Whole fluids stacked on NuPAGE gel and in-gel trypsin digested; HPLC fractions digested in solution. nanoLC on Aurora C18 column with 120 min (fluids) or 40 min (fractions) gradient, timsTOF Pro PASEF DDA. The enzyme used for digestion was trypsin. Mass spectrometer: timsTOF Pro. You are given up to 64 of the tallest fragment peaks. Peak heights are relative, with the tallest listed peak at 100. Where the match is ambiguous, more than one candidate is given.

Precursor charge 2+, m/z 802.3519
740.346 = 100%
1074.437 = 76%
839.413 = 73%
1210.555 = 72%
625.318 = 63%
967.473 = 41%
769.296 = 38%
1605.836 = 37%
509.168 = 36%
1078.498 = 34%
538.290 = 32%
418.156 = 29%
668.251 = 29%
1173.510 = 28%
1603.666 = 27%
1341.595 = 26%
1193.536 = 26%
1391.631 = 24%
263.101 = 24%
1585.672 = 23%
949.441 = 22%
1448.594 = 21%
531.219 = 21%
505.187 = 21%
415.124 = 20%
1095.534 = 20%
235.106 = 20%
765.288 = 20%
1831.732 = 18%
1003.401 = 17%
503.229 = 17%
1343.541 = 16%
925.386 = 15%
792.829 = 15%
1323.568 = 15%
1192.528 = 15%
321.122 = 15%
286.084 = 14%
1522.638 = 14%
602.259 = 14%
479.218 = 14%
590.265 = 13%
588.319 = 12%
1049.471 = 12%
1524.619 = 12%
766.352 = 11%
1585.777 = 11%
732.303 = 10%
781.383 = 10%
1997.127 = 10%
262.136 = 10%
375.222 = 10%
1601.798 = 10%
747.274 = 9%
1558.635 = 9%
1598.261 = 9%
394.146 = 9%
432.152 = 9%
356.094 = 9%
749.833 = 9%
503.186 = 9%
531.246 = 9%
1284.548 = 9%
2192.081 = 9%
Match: DFMDQQVDSYIDK (confidence 99%)
Molecular formula: C69H102N16O26S
Monoisotopic mass: 1602.6872 Da
Mass error: +1.3 ppm
Matched intensity: 46%
Cleavages seen: 10 of 12
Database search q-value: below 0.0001
Observed mass: 1602.689 Da
Residues the ladder does not order: D1-F2, D12-K13
Peak assignments:
740.346 = 100% [y_6+]
1074.437 = 76% [n/a]
839.413 = 73% [y_7+]
1210.555 = 72% [y_10+]
625.318 = 63% [y_5+]
967.473 = 41% [y_8+]
769.296 = 38% [n/a]
1605.836 = 37% [n/a]
509.168 = 36% [b_4+]
1078.498 = 34% [y_9-NH3+]
538.290 = 32% [y_4+]
418.156 = 29% [n/a]
668.251 = 29% [n/a]
1173.510 = 28% [n/a]
1603.666 = 27% [n/a]
1341.595 = 26% [y_11+]
1193.536 = 26% [y_10-NH3+]
1391.631 = 24% [n/a]
263.101 = 24% [b_2+]
1585.672 = 23% [n/a]
949.441 = 22% [n/a]
1448.594 = 21% [n/a]
531.219 = 21% [n/a]
505.187 = 21% [n/a]
415.124 = 20% [n/a]
1095.534 = 20% [y_9+]
235.106 = 20% [a_2+]
765.288 = 20% [b_6+]
1831.732 = 18% [n/a]
1003.401 = 17% [n/a]
503.229 = 17% [n/a]
1343.541 = 16% [n/a]
925.386 = 15% [n/a]
792.829 = 15% [n/a]
1323.568 = 15% [y_11-H2O+]
1192.528 = 15% [y_10-H2O+]
321.122 = 15% [n/a]
286.084 = 14% [n/a]
1522.638 = 14% [n/a]
602.259 = 14% [n/a]
479.218 = 14% [n/a]
590.265 = 13% [n/a]
588.319 = 12% [n/a]
1049.471 = 12% [n/a]
1524.619 = 12% [n/a]
766.352 = 11% [n/a]
1585.777 = 11% [n/a]
732.303 = 10% [n/a]
781.383 = 10% [n/a]
1997.127 = 10% [n/a]
262.136 = 10% [y_2+]
375.222 = 10% [y_3+]
1601.798 = 10% [n/a]
747.274 = 9% [b_6-H2O+]
1558.635 = 9% [n/a]
1598.261 = 9% [n/a]
394.146 = 9% [b_3+]
432.152 = 9% [n/a]
356.094 = 9% [n/a]
749.833 = 9% [n/a]
503.186 = 9% [n/a]
531.246 = 9% [n/a]
1284.548 = 9% [n/a]
2192.081 = 9% [n/a]